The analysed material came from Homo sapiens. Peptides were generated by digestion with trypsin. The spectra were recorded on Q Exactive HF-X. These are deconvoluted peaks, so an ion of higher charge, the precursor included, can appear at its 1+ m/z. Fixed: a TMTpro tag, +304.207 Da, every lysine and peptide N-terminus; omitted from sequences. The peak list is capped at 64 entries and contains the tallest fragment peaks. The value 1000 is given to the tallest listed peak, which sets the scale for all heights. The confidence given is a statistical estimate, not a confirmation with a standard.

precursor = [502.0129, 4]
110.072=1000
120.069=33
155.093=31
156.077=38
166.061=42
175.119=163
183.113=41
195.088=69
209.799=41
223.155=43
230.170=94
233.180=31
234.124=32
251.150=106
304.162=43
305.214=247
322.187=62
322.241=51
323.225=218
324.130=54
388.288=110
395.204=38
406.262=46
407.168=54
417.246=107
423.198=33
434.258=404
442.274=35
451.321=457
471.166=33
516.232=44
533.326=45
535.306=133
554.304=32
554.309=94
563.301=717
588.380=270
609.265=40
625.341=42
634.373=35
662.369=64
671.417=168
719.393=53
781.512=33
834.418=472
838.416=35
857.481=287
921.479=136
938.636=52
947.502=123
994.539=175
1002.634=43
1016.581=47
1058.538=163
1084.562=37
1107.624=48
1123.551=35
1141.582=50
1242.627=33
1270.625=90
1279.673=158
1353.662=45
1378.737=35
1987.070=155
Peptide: EEVGDLHGEM(+15.99)HK, confident, 99%
Calculated mass: 2004.0232 Da
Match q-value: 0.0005
Protein: Isoform 2 of Centrosomal protein of 170 kDa (CEP170, Q5SW79-2)
Position in protein: 1218-1229
Fragment matches: 110.072 = H immonium; 195.088 = internal HG; 223.155 = internal LH-CO; 251.150 = internal LH; 305.214 = cleaved tag; 324.130 = internal HGE; 406.262 = a1; 423.198 = internal GDLH; 434.258 = b1; 451.321 = y1; 471.166 = internal HGEM(+15.99); 535.306 = a2; 563.301 = b2; 588.380 = y2; 634.373 = a3; 662.369 = b3; 671.417 = y3-CH4SO; 719.393 = b4; 834.418 = b5; 857.481 = y5-CH4SO; 921.479 = y5; 947.502 = b6; 994.539 = y6-CH4SO; 1058.538 = y6; 1084.562 = b7; 1107.624 = y7-CH4SO; 1141.582 = b8; 1242.627 = a9; 1270.625 = b9; 1279.673 = y9-CH4SO; 1353.662 = b10-CH4SO; 1378.737 = y10-CH4SO